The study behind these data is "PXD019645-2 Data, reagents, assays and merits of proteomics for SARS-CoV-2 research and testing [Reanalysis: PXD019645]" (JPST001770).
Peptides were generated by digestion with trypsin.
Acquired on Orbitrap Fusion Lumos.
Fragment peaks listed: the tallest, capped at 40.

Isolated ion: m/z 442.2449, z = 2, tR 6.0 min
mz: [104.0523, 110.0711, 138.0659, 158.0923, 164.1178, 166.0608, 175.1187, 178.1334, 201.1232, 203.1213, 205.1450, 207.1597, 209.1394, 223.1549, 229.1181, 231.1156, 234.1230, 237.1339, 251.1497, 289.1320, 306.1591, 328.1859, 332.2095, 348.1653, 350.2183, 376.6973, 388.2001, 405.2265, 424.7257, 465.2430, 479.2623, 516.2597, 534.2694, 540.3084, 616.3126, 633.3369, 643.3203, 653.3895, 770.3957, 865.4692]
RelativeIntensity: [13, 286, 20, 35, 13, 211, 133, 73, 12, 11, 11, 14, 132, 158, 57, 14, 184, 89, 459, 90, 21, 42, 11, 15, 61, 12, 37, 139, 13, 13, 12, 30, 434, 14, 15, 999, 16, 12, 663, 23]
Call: LHVEVMR
Probability: 0.99
PTMs: none
Formula: C38H66N12O10S
Precursor mass error: +0.8 ppm
Explained intensity: 87%
Backbone bonds with an ion: 6 of 6
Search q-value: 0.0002
Observed mass: 882.475 Da
Explained peaks: 104.0523: immonium M, 110.0711: immonium H, 158.0923: y1-NH3, 175.1187: y1, 201.1232: internal-VE-CO, 203.1213: internal-VM-CO, 209.1394: internal-HV-CO, 223.1549: a2, 229.1181: internal-VE, 231.1156: internal-VM, 237.1339: internal-HV, 251.1497: b2, 289.1320: y2-NH3, 306.1591: y2, 328.1859: internal-VEV, 332.2095: b3-H2O, 350.2183: b3, 376.6973: y6-H2O++, 388.2001: y3-NH3, 405.2265: y3, 465.2430: internal-HVEV, 479.2623: b4, 516.2597: y4-H2O, 534.2694: y4, 616.3126: y5-NH3, 633.3369: y5, 770.3957: y6